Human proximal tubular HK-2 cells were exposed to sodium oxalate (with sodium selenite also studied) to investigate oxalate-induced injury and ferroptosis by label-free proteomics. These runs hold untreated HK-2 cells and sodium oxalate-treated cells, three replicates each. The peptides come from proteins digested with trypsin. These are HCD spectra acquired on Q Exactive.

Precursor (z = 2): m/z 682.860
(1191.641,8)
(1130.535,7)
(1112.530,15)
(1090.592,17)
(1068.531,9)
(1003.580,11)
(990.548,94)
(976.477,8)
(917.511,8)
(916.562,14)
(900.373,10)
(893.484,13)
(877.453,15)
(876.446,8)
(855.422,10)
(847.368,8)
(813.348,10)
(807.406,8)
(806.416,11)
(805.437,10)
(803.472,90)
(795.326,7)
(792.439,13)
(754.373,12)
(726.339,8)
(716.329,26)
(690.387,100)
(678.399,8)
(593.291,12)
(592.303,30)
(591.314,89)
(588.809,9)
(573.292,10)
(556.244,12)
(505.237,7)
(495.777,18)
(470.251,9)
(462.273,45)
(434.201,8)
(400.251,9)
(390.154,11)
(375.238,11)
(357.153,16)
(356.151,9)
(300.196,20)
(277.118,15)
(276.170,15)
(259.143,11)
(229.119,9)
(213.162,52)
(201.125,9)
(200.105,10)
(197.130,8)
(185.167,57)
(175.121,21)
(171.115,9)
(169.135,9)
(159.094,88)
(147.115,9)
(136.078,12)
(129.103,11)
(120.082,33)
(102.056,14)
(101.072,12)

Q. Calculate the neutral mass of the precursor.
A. 1363.705 Da, the result of (m/z minus 1.00728) times 2.

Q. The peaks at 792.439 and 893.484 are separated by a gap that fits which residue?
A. A gap of 101.045 fits threonine (T), residue mass 101.048.

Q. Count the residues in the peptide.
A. 12 residues.

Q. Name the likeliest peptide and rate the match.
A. TSWPTNFSVGIR
Probability: 0.99

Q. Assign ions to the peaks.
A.
ion	m/z
y9	990.55
Imm-W	159.09
Imm-F	120.08
y1	175.12
y9++	495.78
b3-H2O	357.15
y8	893.48
y7	792.44
y10++	588.81
y8-NH3	876.45
y6	678.40

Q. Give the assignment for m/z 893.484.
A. The ion y8 gives the peak at m/z 893.484; it corresponds to the last 8 residues (TNFSVGIR), charge 1+.

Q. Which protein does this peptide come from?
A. Neutral cholesterol ester hydrolase 1 (NCEH1, Q6PIU2), residues 384 to 395.

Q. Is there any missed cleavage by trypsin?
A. It has none.

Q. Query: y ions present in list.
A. y1, y6, y7, y8, y9 and y10.